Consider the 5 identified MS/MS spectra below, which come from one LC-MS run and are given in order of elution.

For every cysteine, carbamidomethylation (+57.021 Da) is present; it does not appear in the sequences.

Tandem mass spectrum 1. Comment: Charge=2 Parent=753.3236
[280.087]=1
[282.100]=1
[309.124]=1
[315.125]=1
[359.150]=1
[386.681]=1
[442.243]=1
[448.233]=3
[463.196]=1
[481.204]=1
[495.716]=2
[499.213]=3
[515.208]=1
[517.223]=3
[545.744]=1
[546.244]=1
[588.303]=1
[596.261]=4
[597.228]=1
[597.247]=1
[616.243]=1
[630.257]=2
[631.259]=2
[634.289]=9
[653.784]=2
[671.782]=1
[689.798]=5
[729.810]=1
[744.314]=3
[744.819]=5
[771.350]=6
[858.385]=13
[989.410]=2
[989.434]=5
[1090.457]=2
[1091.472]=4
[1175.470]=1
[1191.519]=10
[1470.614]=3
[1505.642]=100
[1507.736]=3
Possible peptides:
- GAADTTMSHGESWR - 0.99
Peaks accounted for: 315.125 (b4+), 448.233 (y3+), 499.213 (b6-H2O+), 517.223 (b6+), 545.744 (y9++), 546.244 (y9++ isotope), 596.261 (y10++), 630.257 (b7-H2O+), 634.289 (y5+), 653.784 (y11++), 744.314 (p-H2O++), 744.819 (p-NH3++), 771.350 (y6+), 858.385 (y7+), 989.434 (y8+), 1090.457 (y9+), 1191.519 (y10+), 1505.642 (p+)

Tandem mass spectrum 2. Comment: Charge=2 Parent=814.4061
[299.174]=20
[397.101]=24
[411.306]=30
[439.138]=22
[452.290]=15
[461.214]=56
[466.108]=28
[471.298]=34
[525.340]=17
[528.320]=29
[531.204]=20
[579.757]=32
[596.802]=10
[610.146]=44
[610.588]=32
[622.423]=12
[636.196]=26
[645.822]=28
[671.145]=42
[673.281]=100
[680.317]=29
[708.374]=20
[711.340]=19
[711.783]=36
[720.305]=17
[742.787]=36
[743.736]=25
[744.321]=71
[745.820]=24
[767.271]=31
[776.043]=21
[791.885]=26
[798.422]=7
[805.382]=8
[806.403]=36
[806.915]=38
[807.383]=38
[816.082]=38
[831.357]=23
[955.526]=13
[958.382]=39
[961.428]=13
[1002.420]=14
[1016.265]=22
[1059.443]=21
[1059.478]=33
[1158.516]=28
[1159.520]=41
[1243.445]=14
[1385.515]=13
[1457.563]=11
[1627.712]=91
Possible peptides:
- LGSVLVGGNSAPDGNDR - 0.90
Peaks accounted for: 452.290 (b5-H2O+), 461.214 (y4+), 579.757 (y12++), 673.281 (y6+), 744.321 (y7+), 831.357 (y8+), 955.526 (b11+), 1002.420 (y10+), 1059.443 (y11+), 1158.516 (y12+), 1159.520 (y12+ isotope)

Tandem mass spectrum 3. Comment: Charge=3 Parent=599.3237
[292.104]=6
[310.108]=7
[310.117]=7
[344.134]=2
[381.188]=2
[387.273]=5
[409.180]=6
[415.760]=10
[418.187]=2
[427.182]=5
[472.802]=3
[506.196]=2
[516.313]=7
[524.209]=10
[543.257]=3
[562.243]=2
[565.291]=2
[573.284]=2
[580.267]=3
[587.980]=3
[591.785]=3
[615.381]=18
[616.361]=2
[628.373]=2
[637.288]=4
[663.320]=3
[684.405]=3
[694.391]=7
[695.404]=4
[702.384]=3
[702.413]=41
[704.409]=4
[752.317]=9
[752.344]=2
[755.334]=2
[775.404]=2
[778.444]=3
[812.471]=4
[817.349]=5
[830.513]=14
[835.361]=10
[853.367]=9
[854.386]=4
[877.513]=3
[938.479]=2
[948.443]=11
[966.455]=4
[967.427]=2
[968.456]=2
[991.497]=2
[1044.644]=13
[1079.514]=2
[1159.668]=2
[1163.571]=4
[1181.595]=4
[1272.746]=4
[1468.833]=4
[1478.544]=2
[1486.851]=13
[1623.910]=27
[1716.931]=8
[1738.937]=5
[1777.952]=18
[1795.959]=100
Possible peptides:
- GDHVDLDTLKSVEIVR - 0.99
Peaks accounted for: 292.104 (b3-H2O+), 310.117 (b3+), 381.188 (a4+), 387.273 (y3+), 409.180 (b4+), 415.760 (y7++), 418.187 (b8-H2O++), 427.182 (b8++), 506.196 (b5-H2O+), 516.313 (y4+), 524.209 (b5+), 615.381 (y5+), 628.373 (y11-NH3++), 637.288 (b6+), 684.405 (y6-H2O+), 694.391 (y12++), 702.413 (y6+), 752.317 (b7+), 812.471 (y14++), 830.513 (y7+), 835.361 (b8-H2O+), 853.367 (b8+), 948.443 (b9-H2O+), 966.455 (b9+), 1044.644 (y9+), 1159.668 (y10+), 1163.571 (b11-H2O+), 1181.595 (b11+), 1272.746 (y11+), 1468.833 (y13-H2O+), 1486.851 (y13+), 1623.910 (y14+), 1738.937 (y15+), 1795.959 (p+)

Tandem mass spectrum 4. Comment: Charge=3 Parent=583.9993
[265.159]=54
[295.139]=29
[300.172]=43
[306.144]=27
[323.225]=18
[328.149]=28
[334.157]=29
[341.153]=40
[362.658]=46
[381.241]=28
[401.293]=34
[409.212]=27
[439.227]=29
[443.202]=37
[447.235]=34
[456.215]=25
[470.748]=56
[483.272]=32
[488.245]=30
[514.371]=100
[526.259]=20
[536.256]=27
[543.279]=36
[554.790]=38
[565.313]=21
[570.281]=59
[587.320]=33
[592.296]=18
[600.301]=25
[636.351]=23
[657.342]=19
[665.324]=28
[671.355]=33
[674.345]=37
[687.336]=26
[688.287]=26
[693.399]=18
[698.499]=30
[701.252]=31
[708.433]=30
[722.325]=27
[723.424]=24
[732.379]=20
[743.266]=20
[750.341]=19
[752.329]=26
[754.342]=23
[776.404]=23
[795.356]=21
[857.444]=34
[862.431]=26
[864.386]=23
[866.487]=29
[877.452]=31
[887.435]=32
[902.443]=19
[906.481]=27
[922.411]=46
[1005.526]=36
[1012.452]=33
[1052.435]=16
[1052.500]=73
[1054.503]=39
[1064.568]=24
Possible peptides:
- GDSDAHIVSGLIAILLR - 0.90
Peaks accounted for: 401.293 (y3+), 514.371 (y4+), 698.499 (y6+), 795.356 (b8+), 864.386 (b9-H2O+), 1052.500 (b11+)

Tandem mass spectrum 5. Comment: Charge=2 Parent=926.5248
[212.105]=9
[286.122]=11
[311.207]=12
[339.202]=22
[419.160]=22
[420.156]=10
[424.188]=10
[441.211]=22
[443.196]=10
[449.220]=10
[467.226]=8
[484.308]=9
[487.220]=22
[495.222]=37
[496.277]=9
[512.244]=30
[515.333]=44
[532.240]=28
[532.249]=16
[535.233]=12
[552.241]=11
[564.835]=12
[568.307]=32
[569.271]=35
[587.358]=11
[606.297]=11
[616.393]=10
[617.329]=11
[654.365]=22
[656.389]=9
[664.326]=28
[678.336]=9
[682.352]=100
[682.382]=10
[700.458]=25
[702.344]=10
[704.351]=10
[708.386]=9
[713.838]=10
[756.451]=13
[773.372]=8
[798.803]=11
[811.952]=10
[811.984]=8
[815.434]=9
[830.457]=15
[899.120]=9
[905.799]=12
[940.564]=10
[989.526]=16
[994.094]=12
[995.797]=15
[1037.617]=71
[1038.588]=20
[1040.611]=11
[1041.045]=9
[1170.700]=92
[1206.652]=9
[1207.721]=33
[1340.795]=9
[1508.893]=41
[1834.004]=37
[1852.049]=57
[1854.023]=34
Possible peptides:
- SAANPAGIPNFIALLLNR - 0.90
Peaks accounted for: 212.105 (b3-H2O+), 339.202 (int(PAGI)), 424.188 (b5-NH3+), 441.211 (b5+), 495.222 (b6-NH3+), 512.244 (b6+), 515.333 (y4+), 552.241 (b7-NH3+), 569.271 (b7+), 682.352 (b8+), 811.984 (y15++), 1170.700 (y10+), 1340.795 (y12+), 1508.893 (y14+), 1852.049 (p+)

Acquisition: Organism(s): Caulobacter vibrioides NA1000. Conditions of this sample: strain: NA1000; material: whole cells. Enzyme: trypsin. Instrument = timsTOF Pro.